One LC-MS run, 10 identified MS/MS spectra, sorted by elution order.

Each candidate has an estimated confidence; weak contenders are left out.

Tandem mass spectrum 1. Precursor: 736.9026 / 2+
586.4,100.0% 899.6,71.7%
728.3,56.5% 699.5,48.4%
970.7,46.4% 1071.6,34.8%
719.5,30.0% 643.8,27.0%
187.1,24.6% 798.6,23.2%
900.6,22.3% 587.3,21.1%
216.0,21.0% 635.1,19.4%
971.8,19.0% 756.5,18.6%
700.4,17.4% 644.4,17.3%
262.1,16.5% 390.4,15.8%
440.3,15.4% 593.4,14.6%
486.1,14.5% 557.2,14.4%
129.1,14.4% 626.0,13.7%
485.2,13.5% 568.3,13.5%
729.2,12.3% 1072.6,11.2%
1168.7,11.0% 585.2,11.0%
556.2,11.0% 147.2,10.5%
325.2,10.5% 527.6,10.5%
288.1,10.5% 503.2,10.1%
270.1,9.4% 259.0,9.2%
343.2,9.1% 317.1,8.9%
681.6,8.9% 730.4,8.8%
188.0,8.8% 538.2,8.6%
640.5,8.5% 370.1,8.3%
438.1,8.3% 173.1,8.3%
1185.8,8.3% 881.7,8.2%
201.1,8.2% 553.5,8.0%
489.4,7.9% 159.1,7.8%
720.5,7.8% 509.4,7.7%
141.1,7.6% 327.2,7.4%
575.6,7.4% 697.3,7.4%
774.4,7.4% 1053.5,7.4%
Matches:
#1 GETNTATVLPVKDK [0.99]
PTMs: none
Formula: C63H109N17O23
Error: +1.6 ppm
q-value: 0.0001
Order not fixed by the main ion series: G1-E2
Fragment assignments:
129.1: y1-18
147.2: y1
159.1: a2
187.1: b2
262.1: y2
288.1: b3
390.4: y3
485.2: b5-18
486.1: y9^2 or b5-17
489.4: y4
503.2: b5
586.4: y5
587.3: y5 M+1
593.4: y11^2
699.5: y6
700.4: y6 M+1
728.3: precursor-18^2
756.5: b8-18
774.4: b8
798.6: y7
899.6: y8
900.6: y8 M+1
970.7: y9
971.8: y9 M+1
1071.6: y10
1072.6: y10 M+1
1168.7: y11-17
1185.8: y11

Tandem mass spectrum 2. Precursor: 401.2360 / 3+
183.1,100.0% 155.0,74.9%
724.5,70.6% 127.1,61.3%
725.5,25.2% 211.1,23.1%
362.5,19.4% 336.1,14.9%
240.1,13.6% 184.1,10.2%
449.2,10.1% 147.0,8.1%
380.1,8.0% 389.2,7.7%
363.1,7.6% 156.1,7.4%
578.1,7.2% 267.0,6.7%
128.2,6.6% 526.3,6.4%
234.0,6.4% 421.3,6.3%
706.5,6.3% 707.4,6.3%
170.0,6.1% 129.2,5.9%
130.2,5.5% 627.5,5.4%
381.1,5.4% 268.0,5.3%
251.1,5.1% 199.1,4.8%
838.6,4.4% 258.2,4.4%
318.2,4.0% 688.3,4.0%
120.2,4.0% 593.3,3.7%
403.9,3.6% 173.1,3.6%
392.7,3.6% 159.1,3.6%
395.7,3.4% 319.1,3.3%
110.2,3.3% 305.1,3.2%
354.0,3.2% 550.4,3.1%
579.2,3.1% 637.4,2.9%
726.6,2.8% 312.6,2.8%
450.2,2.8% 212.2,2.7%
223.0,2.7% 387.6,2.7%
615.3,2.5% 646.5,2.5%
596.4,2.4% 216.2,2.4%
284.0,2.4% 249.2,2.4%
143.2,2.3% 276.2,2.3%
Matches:
#1 GPIPLPTHIEK [0.99]
PTMs: none
Formula: C56H92N14O15
Error: -0.4 ppm
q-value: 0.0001
From protein: Small ribosomal subunit protein uS10 (rpsJ, A9W4Q0)
Order not fixed by the main ion series: G1-P2, I3-P4, P6-T7
Fragment assignments:
127.1: a2
147.0: y1
155.0: b2
183.1: b4^2
240.1: a3 or b5^2
276.2: y2
362.5: y6^2
389.2: y3
526.3: y4
724.5: y6
725.5: y6 M+1

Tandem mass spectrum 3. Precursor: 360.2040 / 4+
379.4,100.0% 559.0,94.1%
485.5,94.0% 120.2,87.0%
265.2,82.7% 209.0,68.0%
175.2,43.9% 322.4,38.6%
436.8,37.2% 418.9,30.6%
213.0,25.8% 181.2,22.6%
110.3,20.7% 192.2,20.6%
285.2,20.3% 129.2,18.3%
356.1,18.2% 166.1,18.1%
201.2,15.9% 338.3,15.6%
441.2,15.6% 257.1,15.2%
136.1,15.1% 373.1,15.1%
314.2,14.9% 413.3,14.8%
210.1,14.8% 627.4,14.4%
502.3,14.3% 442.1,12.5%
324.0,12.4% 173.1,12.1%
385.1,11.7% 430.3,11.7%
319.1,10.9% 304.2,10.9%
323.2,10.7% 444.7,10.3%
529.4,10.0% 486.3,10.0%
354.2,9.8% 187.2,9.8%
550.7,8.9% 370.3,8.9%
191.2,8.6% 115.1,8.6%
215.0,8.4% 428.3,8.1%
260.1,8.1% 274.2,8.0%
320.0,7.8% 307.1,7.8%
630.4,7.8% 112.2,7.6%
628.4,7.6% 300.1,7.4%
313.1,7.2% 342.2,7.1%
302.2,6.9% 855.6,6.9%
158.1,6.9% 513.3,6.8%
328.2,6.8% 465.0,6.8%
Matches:
#1 LAHFPDLDVVRR [0.99]
PTMs: none
Formula: C65H104N20O17
Error: -1.3 ppm
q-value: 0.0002
From protein: Light-independent protochlorophyllide reductase iron-sulfur ATP-binding protein (bchL, A9W9E2)
Order not fixed by the main ion series: L1-A2, L7-D8
Fragment assignments:
110.3: imm H
120.2: imm F
158.1: y1-17
166.1: y2^2
175.2: y1
265.2: y4^2
304.2: b3-18
313.1: y2-18
314.2: y2-17
322.4: b3
373.1: y9^3
379.4: y6^2
418.9: y10^3
430.3: y3
436.8: y7^2
485.5: y8^2
529.4: y4
559.0: y9^2
627.4: y10^2 or y5-17

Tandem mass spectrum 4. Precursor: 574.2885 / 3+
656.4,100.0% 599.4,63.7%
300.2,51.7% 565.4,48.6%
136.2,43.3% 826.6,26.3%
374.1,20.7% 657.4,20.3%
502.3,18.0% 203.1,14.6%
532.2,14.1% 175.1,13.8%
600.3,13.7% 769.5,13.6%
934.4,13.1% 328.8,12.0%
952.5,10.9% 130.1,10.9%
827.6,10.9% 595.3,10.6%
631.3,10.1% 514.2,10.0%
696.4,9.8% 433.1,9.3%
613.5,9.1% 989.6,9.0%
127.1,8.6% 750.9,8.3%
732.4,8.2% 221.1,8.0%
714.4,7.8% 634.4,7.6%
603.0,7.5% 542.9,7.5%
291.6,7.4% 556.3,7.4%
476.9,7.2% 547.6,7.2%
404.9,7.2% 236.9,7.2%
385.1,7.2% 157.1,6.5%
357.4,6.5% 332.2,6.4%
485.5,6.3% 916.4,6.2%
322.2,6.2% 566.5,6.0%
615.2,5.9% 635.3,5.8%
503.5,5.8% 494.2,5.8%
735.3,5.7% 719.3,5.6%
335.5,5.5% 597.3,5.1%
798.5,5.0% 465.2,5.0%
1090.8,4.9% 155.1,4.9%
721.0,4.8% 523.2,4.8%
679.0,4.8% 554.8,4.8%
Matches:
#1 TTDDVVTYGLGPQAQR [0.99]
PTMs: none
Formula: C73H117N21O27
Error: +0.5 ppm
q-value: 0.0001
Order not fixed by the main ion series: A14-Q15
Fragment assignments:
136.2: imm Y
175.1: y1
203.1: b2
300.2: y5^2 or b3-18
328.8: y6^2
374.1: y3
433.1: b4
476.9: b9^2
502.3: y4
503.5: y4 M+1
514.2: b5-18
532.2: b5
595.3: y11^2
599.4: y5
600.3: y5 M+1
631.3: b6
656.4: y6
657.4: y6 M+1
714.4: b7-18
732.4: b7
750.9: y14-18^2
769.5: y7
826.6: y8
827.6: y8 M+1
934.4: b9-18
952.5: b9
989.6: y9

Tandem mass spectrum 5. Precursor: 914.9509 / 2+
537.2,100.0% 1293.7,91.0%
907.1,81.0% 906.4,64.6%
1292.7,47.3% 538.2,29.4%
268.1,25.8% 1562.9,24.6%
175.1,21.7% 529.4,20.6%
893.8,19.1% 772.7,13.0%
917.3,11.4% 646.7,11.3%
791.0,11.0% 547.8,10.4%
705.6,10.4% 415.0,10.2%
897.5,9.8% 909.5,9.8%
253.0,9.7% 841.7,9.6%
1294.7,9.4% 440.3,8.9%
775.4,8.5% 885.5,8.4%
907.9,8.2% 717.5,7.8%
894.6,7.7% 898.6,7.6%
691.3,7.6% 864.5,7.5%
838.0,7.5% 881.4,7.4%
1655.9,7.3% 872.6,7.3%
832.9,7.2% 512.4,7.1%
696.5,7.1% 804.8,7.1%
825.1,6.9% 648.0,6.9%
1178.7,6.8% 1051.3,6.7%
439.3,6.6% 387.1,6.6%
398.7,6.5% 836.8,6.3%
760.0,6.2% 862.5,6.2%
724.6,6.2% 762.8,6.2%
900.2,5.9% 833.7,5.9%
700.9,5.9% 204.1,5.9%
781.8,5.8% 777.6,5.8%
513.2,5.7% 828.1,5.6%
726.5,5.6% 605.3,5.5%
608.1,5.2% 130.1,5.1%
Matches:
#1 (pyro)-QRPGDNKWSMTIWAR [0.99]
PTMs: cyclisation to pyroglutamate on the N-terminus
Formula: C81H121N25O22S
Error: +1.8 ppm
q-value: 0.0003
Order not fixed by the main ion series: Q1-R2, P3-D5, K7-W8, S9-A14
Fragment assignments:
175.1: y1
268.1: b2
537.2: b5
538.2: b5 M+1
646.7: y10^2
864.5: y7
906.4: precursor-18^2
1178.7: y9
1292.7: y10

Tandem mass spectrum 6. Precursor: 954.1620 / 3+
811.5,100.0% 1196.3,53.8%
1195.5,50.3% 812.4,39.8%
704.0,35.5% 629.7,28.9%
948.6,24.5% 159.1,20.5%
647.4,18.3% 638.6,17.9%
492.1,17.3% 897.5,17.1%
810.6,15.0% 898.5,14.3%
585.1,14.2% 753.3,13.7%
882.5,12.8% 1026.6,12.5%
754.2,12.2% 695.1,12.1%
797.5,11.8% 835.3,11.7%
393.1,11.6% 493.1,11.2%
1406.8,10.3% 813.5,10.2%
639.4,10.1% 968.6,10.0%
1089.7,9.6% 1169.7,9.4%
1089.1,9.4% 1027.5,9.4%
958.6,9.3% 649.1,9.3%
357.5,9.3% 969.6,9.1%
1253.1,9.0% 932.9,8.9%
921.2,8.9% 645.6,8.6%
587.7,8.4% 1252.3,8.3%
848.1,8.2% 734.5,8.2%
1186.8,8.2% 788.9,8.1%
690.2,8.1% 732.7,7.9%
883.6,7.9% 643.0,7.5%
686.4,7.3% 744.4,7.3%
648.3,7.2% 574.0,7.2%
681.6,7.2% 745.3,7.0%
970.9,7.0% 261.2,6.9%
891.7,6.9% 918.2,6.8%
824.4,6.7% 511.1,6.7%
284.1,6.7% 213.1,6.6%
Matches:
#1 ELGYRDNATTTALVLESGSAPPASVVNK [0.90]
PTMs: none
Formula: C123H202N34O44
Error: +1.0 ppm
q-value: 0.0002
From protein: Methenyltetrahydromethanopterin cyclohydrolase (mch, A0A1P8QVI0)
Order not fixed by the main ion series: E1-D6, N7-T9, T10-A12, L15-S17, G18-S19, P21-V26, N27-K28
Fragment assignments:
261.2: y2
511.1: b9^2
647.4: b12^2
704.0: b13^2
734.5: b6
744.4: b14-18^2
753.3: b14^2
811.5: y8
812.4: y8 M+1
882.5: y9
883.6: y9 M+1
918.2: b17^2
921.2: y19^2
1026.6: y11
1027.5: y11 M+1
1406.8: b13

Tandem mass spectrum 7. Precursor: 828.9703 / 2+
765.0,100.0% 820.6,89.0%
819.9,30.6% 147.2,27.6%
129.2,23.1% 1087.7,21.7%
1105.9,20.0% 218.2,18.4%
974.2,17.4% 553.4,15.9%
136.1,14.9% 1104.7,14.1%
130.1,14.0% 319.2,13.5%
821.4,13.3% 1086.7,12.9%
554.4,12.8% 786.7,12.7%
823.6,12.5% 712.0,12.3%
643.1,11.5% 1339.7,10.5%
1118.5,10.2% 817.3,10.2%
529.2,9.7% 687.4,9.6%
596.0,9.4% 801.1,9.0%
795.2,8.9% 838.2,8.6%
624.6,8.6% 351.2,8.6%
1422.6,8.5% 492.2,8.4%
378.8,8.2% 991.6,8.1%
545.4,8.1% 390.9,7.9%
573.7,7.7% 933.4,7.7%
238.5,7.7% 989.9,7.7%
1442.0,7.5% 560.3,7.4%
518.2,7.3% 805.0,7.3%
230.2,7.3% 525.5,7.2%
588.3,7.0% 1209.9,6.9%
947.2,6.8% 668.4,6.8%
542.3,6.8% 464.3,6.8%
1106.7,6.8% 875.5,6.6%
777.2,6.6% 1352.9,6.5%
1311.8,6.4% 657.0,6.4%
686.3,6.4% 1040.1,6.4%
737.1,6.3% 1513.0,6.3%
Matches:
#1 EPGLIRPLLDAYTAK [0.99]
PTMs: none
Formula: C76H125N19O22
Error: +0.8 ppm
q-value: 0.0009
Order not fixed by the main ion series: E1-G3, L4-R6, P7-L9, A11-Y12
Fragment assignments:
129.2: y1-18
136.1: imm Y
147.2: y1
218.2: y2
319.2: y3
464.3: y4-18
492.2: b5-18
553.4: y5
668.4: y6
687.4: y12^2
819.9: precursor-18^2
991.6: y9
1086.7: b10-18
1087.7: b10-17
1104.7: b10

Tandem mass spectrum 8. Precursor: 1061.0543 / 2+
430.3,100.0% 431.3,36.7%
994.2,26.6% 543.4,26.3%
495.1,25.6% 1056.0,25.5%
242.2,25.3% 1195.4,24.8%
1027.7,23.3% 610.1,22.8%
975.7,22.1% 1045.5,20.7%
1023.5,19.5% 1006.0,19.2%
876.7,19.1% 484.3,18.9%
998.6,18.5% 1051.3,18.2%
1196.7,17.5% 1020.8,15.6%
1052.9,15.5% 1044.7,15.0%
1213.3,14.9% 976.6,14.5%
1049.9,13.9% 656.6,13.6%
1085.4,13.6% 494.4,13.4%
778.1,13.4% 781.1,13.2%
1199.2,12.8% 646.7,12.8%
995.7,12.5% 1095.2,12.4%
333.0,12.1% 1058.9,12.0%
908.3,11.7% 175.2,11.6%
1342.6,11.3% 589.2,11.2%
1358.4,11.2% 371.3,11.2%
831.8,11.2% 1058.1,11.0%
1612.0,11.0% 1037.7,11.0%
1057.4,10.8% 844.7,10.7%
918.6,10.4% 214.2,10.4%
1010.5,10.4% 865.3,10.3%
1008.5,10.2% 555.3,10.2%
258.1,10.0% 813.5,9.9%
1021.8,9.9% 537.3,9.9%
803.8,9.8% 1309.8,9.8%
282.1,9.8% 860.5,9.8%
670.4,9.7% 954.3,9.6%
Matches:
#1 QIAQAADDLGYYGVLLPTGR [0.98]
PTMs: none
Formula: C95H149N25O30
Error: +1.8 ppm
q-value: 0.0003
From protein: Alkanesulfonate monooxygenase (ssuD, B7KX11)
Order not fixed by the main ion series: Q1-I2, A3-D8, L9-Y11, G13-V14, T18-G19
Fragment assignments:
175.2: y1
214.2: a2 or y2-18
242.2: b2
333.0: y3
430.3: y4
431.3: y4 M+1
484.3: a5
494.4: b5-18
495.1: b5-17
543.4: y5
555.3: a6
656.6: y6
670.4: a7
813.5: b8
975.7: y9
976.6: y9 M+1
1309.8: b12

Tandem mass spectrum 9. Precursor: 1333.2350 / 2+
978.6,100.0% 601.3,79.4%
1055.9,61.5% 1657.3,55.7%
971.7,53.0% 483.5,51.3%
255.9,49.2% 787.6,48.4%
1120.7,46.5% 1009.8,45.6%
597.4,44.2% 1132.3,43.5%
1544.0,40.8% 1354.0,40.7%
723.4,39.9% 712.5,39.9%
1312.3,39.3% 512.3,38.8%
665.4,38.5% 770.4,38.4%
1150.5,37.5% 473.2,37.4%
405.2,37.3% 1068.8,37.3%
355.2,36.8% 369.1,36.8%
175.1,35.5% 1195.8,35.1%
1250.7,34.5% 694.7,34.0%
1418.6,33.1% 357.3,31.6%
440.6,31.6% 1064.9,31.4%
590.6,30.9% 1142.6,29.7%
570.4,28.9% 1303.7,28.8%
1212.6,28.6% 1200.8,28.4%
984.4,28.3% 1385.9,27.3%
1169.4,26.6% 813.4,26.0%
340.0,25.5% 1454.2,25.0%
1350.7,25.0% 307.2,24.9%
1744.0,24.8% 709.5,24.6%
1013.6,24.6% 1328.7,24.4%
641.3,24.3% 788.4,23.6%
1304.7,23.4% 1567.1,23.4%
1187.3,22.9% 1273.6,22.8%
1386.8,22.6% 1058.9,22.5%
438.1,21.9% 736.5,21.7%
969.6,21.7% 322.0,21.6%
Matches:
#1 LAALEGGAAALALASGQAASALSVQNLAR [0.99]
PTMs: none
Formula: C114H197N35O38
Error: -0.2 ppm
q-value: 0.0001
Order not fixed by the main ion series: L1-A12, A14-S15, A21-L22, S23-V24, N26-A28
Fragment assignments:
175.1: y1
473.2: y4
601.3: y5
665.4: b8-18
736.5: b9-18
787.6: y7
971.7: y9
1009.8: b12
1058.9: y10
1200.8: y12
1328.7: y13
1385.9: y14
1386.8: y14 M+1
1544.0: y16
1657.3: y17

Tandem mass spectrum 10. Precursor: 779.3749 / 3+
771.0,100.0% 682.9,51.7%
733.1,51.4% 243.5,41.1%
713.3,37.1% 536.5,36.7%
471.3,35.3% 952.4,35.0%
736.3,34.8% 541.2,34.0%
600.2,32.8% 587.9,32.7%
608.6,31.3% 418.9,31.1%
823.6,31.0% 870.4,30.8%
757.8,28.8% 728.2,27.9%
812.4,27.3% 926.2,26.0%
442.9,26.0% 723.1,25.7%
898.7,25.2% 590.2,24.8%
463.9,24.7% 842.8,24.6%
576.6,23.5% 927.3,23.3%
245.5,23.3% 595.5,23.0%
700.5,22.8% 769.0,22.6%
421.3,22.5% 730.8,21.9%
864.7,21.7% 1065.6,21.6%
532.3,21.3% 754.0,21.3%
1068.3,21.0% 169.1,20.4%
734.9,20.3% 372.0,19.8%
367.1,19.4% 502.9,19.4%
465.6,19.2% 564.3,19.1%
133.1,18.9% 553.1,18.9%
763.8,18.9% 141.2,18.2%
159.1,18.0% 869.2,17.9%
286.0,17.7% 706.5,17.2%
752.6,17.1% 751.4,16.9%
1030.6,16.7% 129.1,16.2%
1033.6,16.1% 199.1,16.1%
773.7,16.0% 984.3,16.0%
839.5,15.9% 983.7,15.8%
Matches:
#1 DQQDLIMAVGAELESFGQEGAK [0.90]
PTMs: none
Formula: C99H158N26O37S
Error: +1.1 ppm
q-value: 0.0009
From protein: C4-dicarboxylate ABC transporter (dctP, A0A1S1P477)
Order not fixed by the main ion series: D1-Q3, D4-L5, M7-E12, F16-G17, Q18-K22
Fragment assignments:
372.0: b3
532.3: y5
600.2: b5
713.3: b6
736.3: y7
757.8: b14^2
773.7: precursor-18^3
812.4: y16^2
869.2: y17^2
952.4: y9
1065.6: y10

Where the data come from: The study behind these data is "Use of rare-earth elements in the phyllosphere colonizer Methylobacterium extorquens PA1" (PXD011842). This sample is of Methylorubrum extorquens PA1 origin. Conditions of this sample: strain: PA1; material: bacterial cells; setting: in planta (Arabidopsis thaliana phyllosphere). The proteins underwent trypsin digestion. Fragmentation: HCD; instrument: Orbitrap Fusion. Fragment tolerance: 0.5 m/z.